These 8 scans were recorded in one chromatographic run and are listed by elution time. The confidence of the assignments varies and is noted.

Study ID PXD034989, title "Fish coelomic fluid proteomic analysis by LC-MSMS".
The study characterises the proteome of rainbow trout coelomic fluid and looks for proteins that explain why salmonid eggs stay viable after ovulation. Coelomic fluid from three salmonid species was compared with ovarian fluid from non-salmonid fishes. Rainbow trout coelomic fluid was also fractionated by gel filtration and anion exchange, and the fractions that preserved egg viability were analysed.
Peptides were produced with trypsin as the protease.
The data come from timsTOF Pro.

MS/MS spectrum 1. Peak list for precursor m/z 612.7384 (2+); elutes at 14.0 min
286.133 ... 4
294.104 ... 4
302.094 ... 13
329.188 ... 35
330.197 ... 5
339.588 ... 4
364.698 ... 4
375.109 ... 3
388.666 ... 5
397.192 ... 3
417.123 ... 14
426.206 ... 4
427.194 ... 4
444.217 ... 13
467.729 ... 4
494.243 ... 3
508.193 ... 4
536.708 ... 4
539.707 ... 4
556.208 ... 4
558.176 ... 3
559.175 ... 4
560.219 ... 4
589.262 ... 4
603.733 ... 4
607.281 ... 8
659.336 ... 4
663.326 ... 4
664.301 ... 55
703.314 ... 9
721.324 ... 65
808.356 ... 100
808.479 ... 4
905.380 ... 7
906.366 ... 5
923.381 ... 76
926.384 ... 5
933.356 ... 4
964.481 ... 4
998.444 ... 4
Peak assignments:
329.188 y3
444.217 y4
607.281 y5
664.301 y6
721.324 y7
808.356 y8
923.381 y9
302.094 b3
417.123 b4
426.206 y4-H2O
427.194 y4-NH3
703.314 y7-H2O
603.733 parent-H2O²⁺
Ranking: {"DGEDSGGYDGPR": "99%"}
PTMs: none | Chemical formula: C48H69N15O23 | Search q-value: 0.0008

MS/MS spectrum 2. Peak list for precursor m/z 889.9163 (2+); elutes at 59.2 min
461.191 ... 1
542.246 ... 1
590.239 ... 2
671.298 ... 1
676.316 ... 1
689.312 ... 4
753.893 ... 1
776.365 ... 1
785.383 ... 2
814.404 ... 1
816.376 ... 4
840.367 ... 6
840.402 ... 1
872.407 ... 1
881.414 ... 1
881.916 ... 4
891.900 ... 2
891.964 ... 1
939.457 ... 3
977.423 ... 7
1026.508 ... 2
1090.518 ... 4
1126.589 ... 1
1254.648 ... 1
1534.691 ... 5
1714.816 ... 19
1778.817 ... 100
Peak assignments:
840.367 y7
977.423 y8
1090.518 y9
1534.691 y13
816.376 y14²⁺
590.239 b5
689.312 b6
939.457 b8
776.365 y7-CH4SO
1026.508 y9-CH4SO
671.298 b6-H2O
1778.817 parent
542.246 internal PDTEV
Ranking: {"FPDTEVLHSLSC(cam)M(ox)AR": "99%"}
PTMs: carbamidomethylation on C12 and oxidation on M13 | Chemical formula: C75H119N21O25S2 | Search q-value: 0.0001

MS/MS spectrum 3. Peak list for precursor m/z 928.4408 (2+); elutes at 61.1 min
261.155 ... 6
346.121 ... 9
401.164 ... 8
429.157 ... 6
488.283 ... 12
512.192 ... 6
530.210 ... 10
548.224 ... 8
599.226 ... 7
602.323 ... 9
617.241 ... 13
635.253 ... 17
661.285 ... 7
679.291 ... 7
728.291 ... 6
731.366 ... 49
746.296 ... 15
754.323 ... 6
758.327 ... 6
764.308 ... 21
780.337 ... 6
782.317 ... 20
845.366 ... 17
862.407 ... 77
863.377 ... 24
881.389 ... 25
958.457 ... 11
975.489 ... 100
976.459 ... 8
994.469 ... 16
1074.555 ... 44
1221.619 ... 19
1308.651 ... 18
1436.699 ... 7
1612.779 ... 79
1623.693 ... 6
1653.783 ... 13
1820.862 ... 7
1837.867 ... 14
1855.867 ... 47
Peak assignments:
261.155 y2
488.283 y4
602.323 y5
731.366 y6
862.407 y7
975.489 y8
1074.555 y9
1221.619 y10
1308.651 y11
1653.783 y14
548.224 b5
635.253 b6
782.317 b7
881.389 b8
994.469 b9
845.366 y7-NH3
958.457 y8-NH3
401.164 b4-H2O
530.210 b5-H2O
617.241 b6-H2O
764.308 b7-H2O
863.377 b8-H2O
976.459 b9-H2O
754.323 a7
1855.867 parent
346.121 internal SEE
Ranking: {"TTSEESFVLMENNINK": "99%"}
PTMs: none | Chemical formula: C78H126N20O30S | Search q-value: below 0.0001

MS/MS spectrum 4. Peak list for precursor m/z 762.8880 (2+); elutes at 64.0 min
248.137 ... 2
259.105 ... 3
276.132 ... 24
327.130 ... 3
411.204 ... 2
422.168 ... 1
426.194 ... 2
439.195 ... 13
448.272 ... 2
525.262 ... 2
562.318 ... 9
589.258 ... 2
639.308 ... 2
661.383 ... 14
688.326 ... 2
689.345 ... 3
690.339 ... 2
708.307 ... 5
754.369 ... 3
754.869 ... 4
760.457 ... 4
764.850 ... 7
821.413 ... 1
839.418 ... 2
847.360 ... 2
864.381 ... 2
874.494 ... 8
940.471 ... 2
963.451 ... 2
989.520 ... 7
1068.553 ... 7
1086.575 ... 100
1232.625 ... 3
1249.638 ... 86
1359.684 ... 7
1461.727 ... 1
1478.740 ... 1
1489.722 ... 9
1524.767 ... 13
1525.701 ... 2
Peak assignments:
448.272 y4
562.318 y5
661.383 y6
760.457 y7
874.494 y8
989.520 y9
1086.575 y10
1249.638 y11
689.345 y12²⁺
276.132 b2
439.195 b3
864.381 b7
963.451 b8
1068.553 y10-H2O
1232.625 y11-NH3
1359.684 y12-H2O
259.105 b2-NH3
422.168 b3-NH3
847.360 b7-NH3
248.137 a2
411.204 a3
754.369 parent-NH3²⁺
1524.767 parent
327.130 internal PDN
426.194 internal PDNV
525.262 internal PDNVV
639.308 internal PDNVVN
754.869 parent-NH3²⁺ M+1
Ranking: {"FQYPDNVVNSLTK": "99%"}
PTMs: none | Chemical formula: C69H105N17O22 | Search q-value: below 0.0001

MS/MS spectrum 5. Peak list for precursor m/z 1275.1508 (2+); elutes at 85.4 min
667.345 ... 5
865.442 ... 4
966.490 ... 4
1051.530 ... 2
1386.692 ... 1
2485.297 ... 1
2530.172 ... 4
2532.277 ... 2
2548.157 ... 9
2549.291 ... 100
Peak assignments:
1051.530 b10
2549.291 parent
Ranking: {"DSSISVSYVIIPM(ox)TLGNHMIEVK": "40%", "DSSISVSYVIIPMTLGNHM(ox)IEVK": "20%"}
The site of the modification is ambiguous.

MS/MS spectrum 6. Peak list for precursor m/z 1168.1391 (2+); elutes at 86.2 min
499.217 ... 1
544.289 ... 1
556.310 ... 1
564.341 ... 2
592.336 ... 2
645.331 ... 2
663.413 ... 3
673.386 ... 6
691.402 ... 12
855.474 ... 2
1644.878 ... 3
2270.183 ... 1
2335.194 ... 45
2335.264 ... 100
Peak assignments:
645.331 y5
1644.878 y15
592.336 b5
691.402 b6
673.386 b6-H2O
564.341 a5
663.413 a6
2335.264 parent
Ranking: {"YLTTLVPVTGLSGLQFPTHYK": "60%"}

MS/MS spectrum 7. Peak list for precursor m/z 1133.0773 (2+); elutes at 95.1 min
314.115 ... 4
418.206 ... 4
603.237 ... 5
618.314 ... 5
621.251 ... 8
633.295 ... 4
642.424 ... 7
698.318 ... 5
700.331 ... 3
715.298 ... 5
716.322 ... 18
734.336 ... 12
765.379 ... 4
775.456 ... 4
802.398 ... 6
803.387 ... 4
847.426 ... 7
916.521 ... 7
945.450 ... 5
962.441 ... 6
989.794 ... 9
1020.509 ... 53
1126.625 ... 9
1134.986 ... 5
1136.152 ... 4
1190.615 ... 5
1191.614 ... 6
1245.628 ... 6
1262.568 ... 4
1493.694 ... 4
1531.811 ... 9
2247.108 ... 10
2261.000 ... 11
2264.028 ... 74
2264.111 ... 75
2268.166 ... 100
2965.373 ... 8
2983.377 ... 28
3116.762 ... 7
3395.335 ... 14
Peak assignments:
418.206 y3
618.314 y5
765.379 y6
1020.509 y9
1190.615 y11
1531.811 y14
621.251 b6
734.336 b7
847.426 b8
962.441 b9
1245.628 b12
603.237 b6-H2O
716.322 b7-H2O
1191.614 y11 M+1
Ranking: {"TDATMTILDIGIPTGFTVENR": "90%"}
PTMs: none | Chemical formula: C98H161N25O34S | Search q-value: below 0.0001

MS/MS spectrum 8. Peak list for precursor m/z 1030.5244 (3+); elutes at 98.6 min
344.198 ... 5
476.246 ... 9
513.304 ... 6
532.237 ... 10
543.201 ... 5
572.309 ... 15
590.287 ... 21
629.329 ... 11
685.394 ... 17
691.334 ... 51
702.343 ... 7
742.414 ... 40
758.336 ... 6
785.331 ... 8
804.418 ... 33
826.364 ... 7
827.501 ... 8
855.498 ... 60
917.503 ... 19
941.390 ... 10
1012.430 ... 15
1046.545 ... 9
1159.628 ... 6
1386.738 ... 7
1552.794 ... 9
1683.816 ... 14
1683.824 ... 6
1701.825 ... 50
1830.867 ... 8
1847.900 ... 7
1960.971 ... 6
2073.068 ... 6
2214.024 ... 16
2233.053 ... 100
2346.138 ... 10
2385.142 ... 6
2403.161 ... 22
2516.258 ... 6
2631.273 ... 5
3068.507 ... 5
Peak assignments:
476.246 y4
590.287 y5
691.334 y6
804.418 y7
917.503 y8
1046.545 y9
1159.628 y10
1701.825 y15
1830.867 y16
2233.053 y20
2346.138 y21
1683.816 y15-H2O
532.237 internal PTGFE
543.201 internal PENSD
Ranking: {"MAILDISLPTGFEPENSDLELLTNSVDR": "90%"}
PTMs: none | Chemical formula: C134H217N33O48S | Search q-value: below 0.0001